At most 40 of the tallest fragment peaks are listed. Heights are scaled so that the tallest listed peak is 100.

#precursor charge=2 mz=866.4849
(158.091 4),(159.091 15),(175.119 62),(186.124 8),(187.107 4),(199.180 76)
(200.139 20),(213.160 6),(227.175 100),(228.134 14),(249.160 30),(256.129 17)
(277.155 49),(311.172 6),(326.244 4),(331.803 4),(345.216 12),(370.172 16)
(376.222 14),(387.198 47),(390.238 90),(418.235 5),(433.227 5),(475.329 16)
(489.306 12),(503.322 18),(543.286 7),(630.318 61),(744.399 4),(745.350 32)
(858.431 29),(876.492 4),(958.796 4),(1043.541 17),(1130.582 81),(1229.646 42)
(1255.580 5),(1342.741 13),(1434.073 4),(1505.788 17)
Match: LIYLVSK(cam)LDSGVPDR
P(correct): 90%
PTMs: carbamidomethylation on K7
Elemental formula: C78H130N20O24
Monoisotopic mass: 1730.9567 Da
Precursor error: -0.8 ppm
Matched intensity: 87%
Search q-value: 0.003
Measured neutral mass: 1730.955 Da
Marked peaks:
y1-NH3: 158.091
y1: 175.119
int(VS): 187.107
a2: 199.180
int(LV): 213.160
b2: 227.175
int(IY-CO): 249.160
int(IY): 277.155
y3-NH3: 370.172
int(YLV): 376.222
y3: 387.198
b3: 390.238
a4: 475.329
int(IYLV): 489.306
b4: 503.322
y5: 543.286
y6: 630.318
y13-H2O++: 744.399
y7: 745.350
y8: 858.431
y9: 1043.541
y10: 1130.582
y11: 1229.646
y12: 1342.741
y13: 1505.788

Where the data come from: The biological material was derived from Mus musculus. Protein cleavage by trypsin. Note that the data were acquired on Q Exactive with HCD fragmentation.